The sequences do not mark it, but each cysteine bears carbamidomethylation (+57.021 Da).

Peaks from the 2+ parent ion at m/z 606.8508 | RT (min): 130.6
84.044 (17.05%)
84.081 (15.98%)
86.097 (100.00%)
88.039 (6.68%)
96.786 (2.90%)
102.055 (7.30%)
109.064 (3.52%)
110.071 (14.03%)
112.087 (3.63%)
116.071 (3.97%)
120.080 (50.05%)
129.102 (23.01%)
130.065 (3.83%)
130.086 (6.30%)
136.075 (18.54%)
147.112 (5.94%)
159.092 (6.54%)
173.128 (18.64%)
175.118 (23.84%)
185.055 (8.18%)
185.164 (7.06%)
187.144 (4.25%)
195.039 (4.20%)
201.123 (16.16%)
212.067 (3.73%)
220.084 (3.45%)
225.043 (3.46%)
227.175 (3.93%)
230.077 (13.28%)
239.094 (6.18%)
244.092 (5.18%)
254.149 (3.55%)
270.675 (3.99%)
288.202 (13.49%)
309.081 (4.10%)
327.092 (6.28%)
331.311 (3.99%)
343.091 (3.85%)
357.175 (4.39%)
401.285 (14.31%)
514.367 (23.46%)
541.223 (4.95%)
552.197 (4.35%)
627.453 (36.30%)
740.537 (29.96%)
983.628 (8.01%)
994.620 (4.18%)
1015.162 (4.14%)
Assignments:
175.118,y1 +R
288.202,y2 +L
401.285,y3 +L
514.367,y4 +L
627.453,y5 +L
740.537,y6 +L
983.628,y8 +NE
230.077,b2 +DN
212.067,b2-H2O
327.092,b3-NH3
88.039,a1
227.175,int LL
244.092,int NE
357.175,int NEL
84.044,Imm-E-H2O
86.097,Imm-L/I
102.055,Imm-E
112.087,Imm-R-NH3
Peptide: DNNELLLLLR
Probability: 99%
Modified residues: none
Formula: C53H93N15O17
Theoretical neutral mass: 1211.6874 Da
Precursor mass error: -0.3 ppm
Matched intensity: 55%
Bond coverage: 7 of 9
Taxon: Mytilus edulis
Measured neutral mass: 1211.687 Da

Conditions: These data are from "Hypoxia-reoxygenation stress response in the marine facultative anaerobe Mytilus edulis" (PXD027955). Organism: Mytilus edulis. Recorded for this sample: material: digestive gland mitochondria; extract: phosphoprotein enrichment; treatment: hypoxia-reoxygenation (10 min anoxia, 15 min reoxygenation). The protein sample was treated with trypsin for digestion. MS used: Q Exactive.